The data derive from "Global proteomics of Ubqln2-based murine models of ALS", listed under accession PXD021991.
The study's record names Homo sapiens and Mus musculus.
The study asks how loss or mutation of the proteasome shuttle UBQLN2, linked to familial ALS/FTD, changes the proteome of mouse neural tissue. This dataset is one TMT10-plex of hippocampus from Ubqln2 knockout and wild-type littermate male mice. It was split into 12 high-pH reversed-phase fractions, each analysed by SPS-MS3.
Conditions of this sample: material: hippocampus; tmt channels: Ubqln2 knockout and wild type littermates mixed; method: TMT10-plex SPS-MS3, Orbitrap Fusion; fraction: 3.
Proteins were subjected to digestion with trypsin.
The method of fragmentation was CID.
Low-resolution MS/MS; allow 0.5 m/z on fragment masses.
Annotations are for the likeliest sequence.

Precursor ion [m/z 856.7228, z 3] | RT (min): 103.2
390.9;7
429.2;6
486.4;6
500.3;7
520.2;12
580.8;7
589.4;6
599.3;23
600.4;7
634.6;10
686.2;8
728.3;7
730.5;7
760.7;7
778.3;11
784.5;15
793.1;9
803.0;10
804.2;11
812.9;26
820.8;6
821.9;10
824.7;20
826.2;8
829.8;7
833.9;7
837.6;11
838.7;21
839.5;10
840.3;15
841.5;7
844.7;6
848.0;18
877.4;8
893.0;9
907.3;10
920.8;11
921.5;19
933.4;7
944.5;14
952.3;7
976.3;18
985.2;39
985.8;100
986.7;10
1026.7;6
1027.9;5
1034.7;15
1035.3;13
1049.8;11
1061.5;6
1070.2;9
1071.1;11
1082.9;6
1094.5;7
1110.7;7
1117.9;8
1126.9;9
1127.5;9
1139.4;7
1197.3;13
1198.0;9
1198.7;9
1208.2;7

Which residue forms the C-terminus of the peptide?
Arginine, symbol R.

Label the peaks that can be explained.
429.2: b4, 500.3: b5, 520.2: y4, 599.3: b6 or b12^2+, 686.2: y11^2+, 728.3: b7, 784.5: y13^2+, 812.9: y14^2+, 837.6: b16-H2O^2+, 877.4: y7, 920.8: y16^2+, 944.5: b9, 985.8: y17^2+, 1035.3: y18^2+, 1061.5: y19-H2O^2+, 1126.9: y20^2+

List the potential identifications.
SEVIAVEESGPVYDSEDELEESR [very strong]

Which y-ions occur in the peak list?
y4, y7, y11, y13, y14, y16, y17, y18 and y20.

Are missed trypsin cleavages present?
No.